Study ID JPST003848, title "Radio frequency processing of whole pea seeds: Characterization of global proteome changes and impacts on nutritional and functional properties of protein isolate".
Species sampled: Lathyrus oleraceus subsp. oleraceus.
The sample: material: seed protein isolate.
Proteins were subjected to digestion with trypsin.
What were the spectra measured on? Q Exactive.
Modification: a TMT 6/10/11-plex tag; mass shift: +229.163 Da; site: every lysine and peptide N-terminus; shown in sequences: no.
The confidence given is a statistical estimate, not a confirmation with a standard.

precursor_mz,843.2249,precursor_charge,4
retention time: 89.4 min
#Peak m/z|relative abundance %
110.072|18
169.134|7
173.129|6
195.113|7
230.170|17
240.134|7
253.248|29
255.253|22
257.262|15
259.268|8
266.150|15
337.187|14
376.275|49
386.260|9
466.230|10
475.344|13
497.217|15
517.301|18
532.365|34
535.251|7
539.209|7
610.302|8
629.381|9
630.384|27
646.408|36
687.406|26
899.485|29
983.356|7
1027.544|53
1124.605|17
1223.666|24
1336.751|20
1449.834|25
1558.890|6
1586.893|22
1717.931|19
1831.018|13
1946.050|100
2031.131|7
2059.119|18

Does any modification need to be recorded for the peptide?
The answer is no.

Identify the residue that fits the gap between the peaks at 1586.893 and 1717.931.
It works out to 131.038, which fits methionine (M) (residue mass 131.040).

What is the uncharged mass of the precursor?
Multiplying (m/z − 1.00728) by 4 gives a neutral mass of 3368.870 Da.

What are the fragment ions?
{"y1 +K": 376.275, "y2 +V": 475.344, "y3 +G": 532.365, "y4 +N": 646.408, "b2 +GV": 386.260, "b3 +M": 517.301, "b4 +L": 630.384, "b5 +G": 687.406, "b7 +PD": 899.485, "b8 +Q": 1027.544, "b9 +P": 1124.605, "b10 +V": 1223.666, "b11 +I": 1336.751, "b12 +L": 1449.834, "b13 +H": 1586.893, "b14 +M": 1717.931, "b15 +L": 1831.018, "b16 +D": 1946.050, "b17 +I": 2059.119, "y4-NH3": 629.381, "a13": 1558.890, "a17": 2031.131, "PP internal": 195.113, "PAA internal": 240.134, "PPA internal": 266.150, "PPAA internal": 337.187, "PPAAE internal": 466.230, "HMLD internal": 497.217, "H immonium": 110.072, "intact tag": 230.170}

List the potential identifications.
GVMLGPDQPVILHMLDIPPAAESLNGVK
ID confidence: 0.99